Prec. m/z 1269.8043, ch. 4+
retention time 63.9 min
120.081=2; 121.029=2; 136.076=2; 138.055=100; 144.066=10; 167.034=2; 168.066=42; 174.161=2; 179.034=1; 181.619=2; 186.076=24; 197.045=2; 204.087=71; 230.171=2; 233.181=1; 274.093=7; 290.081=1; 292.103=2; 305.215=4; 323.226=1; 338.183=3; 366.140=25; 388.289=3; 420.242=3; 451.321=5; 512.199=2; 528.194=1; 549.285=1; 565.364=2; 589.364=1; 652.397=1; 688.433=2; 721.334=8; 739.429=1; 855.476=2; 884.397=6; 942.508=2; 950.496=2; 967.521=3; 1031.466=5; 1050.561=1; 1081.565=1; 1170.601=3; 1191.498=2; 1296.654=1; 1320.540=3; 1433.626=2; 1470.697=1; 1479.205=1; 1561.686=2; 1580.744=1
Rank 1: not identified
Measured neutral mass: 5075.188 Da

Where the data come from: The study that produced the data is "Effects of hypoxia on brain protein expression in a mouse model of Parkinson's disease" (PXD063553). organism=Mus musculus. The proteins underwent trypsin digestion. Fragmentation was carried out by HCD.